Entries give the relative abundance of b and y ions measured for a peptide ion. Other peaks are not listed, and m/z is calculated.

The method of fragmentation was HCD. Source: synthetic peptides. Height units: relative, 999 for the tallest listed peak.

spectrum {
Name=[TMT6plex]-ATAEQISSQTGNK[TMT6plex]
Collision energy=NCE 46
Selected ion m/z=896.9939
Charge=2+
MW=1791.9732
mass      RA        ion
=============================
301.207   859       b1
376.276   360       y1
402.255   759       b2
473.292   589       b3
490.319   120       y2
547.340   250       y3
602.335   999       b4
648.388   160       y4
730.393   739       b5
776.446   50        y5
843.477   150       b6
863.478   60        y6
930.509   90        b7
950.510   100       y7
1017.541  50        b8
}

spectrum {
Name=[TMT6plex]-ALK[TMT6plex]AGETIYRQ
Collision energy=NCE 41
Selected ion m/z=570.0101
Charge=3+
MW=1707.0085
mass      RA        ion
=============================
147.076   40        y1
301.207   360       b1
303.178   50        y2
386.278   130       b3²⁺
414.291   150       b2
421.797   60        b4²⁺
450.308   160       b5²⁺
466.241   130       y3
514.829   759       b6²⁺
565.353   999       b7²⁺
579.325   110       y4
621.895   340       b8²⁺
647.869   160       y9²⁺
680.373   320       y5
703.426   160       b9²⁺
704.411   200       y10²⁺
809.415   60        y6
866.437   240       y7
937.474   410       y8
1028.651  20        b6
1129.698  30        b7
}

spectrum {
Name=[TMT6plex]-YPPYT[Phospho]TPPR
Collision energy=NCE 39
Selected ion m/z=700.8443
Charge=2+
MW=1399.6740
mass      RA        ion
=============================
175.119   200       y1
272.172   90        y2
369.224   400       y3
393.234   999       b1
470.272   190       y4
490.286   80        b2
750.402   30        b4
}

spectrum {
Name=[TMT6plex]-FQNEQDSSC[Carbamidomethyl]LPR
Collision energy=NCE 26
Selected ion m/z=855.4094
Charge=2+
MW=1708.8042
mass      RA        ion
=============================
175.119   50        y1
272.172   180       y2
377.239   250       b1
385.256   70        y3
505.297   170       b2
545.286   40        y4
619.340   70        b3
632.318   50        y5
719.350   999       y6
748.383   170       b4
834.377   150       y7
876.441   90        b5
962.436   170       y8
991.468   799       b6
1078.500  50        b7
1091.479  60        y9
1165.532  50        b8
1205.521  150       y10
1325.563  120       b9
1333.580  180       y11
1438.647  230       b10
}

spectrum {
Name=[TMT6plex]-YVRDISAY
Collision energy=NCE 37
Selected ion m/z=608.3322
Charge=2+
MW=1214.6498
mass      RA        ion
=============================
182.081   470       y1
253.118   180       y2
340.150   20        y3
382.219   999       b4²⁺
393.234   180       b1
438.761   80        b5²⁺
482.277   310       b6²⁺
492.302   220       b2
517.795   210       b7²⁺
648.403   20        b3
724.362   40        y6
763.430   70        b4
823.431   130       y7
876.514   20        b5
963.546   40        b6
1034.583  30        b7
}

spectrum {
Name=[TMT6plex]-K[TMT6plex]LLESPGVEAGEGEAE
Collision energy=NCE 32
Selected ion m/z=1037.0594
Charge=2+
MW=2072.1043
mass      RA        ion
=============================
148.060   80        y1
219.098   200       y2
348.140   20        y3
405.162   40        y4
534.204   20        y5
587.428   250       b1
591.226   80        y6
641.910   549       b8²⁺
662.263   80        y7
700.512   180       b2
706.432   999       b9²⁺
741.950   579       b10²⁺
770.461   450       b11²⁺
791.305   40        y8
813.596   190       b3
834.982   539       b12²⁺
863.493   330       b13²⁺
928.014   470       b14²⁺
942.639   430       b4
963.533   150       b15²⁺
1029.671  430       b5
1044.448  110       y11
1126.724  10        b6
1131.480  30        y12
1183.745  100       b7
1282.813  170       b8
1411.856  160       b9
1482.893  70        b10
1539.915  30        b11
1668.957  20        b12
}

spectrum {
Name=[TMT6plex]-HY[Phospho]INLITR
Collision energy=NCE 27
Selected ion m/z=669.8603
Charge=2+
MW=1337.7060
mass      RA        ion
=============================
175.119   999       y1
276.167   709       y2
367.229   490       b1
389.251   390       y3
419.197   250       b4²⁺
475.739   599       b5²⁺
502.335   130       y4
532.281   100       b6²⁺
582.804   150       b7²⁺
610.259   100       b2
616.378   160       y5
723.343   130       b3
729.462   130       y6
837.386   190       b4
950.470   370       b5
972.491   460       y7
1063.554  539       b6
1164.602  180       b7
}

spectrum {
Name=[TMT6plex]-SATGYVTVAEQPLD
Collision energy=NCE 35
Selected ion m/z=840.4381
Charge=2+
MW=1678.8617
mass      RA        ion
=============================
134.045   28        y1
247.129   347       y2
317.202   111       b1
344.182   999       y3
388.239   111       b2
472.240   69        y4
489.287   97        b3
546.308   236       b4
709.372   833       b5
808.440   860       b6
909.488   721       b7
1008.556  333       b8
1079.593  278       b9
1208.636  278       b10
1336.695  153       b11
}